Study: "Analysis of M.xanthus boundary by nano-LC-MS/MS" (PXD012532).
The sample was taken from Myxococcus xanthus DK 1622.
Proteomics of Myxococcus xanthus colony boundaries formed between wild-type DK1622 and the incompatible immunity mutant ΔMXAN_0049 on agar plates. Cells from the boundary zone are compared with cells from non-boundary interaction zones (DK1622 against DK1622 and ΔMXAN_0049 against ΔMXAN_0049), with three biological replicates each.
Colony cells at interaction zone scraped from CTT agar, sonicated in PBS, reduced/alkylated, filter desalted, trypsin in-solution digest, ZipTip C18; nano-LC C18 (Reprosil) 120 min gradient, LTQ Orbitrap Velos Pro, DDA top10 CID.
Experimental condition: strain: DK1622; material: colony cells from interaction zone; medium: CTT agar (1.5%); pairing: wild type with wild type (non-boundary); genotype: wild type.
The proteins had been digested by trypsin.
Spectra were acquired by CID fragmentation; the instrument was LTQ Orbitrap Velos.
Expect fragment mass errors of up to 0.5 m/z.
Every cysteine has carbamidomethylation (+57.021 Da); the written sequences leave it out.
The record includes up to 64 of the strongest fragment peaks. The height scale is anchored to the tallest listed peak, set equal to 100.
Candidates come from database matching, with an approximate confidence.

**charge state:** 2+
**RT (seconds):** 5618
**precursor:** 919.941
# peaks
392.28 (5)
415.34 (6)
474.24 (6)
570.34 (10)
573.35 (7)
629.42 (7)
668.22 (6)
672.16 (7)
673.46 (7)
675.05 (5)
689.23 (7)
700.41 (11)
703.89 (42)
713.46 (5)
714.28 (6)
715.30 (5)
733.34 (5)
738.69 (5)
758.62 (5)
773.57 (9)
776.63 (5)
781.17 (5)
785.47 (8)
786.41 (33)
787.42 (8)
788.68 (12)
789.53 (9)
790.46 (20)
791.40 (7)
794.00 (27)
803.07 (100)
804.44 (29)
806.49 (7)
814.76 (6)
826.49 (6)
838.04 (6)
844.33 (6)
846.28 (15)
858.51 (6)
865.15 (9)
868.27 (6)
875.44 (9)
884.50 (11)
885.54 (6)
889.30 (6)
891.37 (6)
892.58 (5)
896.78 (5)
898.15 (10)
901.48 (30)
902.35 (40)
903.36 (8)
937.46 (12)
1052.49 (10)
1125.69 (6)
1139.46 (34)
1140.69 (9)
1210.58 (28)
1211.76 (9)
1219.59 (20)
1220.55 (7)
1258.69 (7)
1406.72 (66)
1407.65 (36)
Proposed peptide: FSPTPVASDFGYGLHLM
Chance of being right: 0.99
Modified residues: none
Formula: C86H123N19O24S
Calculated monoisotopic mass: 1837.8709 Da
Explained intensity: 57%
Bonds covered: 9 of 16
Protein match: Uncharacterized protein (MXAN_3953, Q1D5E0)
Order not shown by the fragments: F1-S2, P3-T4, P5-V6, G13-M17
Annotated peaks: 415.34 (b4-H2O+); 570.34 (y5+); 629.42 (b6+); 700.41 (b7+); 703.89 (y13++); 733.34 (y6+); 787.42 (b8+); 790.46 (y7+); 791.40 (y7+ iso1); 794.00 (y15-H2O++); 803.07 (y15++); 884.50 (b9-H2O+); 885.54 (b9-H2O+ iso1); 902.35 (b9+); 903.36 (b9+ iso1); 937.46 (y8+); 1052.49 (y9+); 1139.46 (y10+); 1210.58 (y11+); 1211.76 (y11+ iso1); 1406.72 (y13+); 1407.65 (y13+ iso1)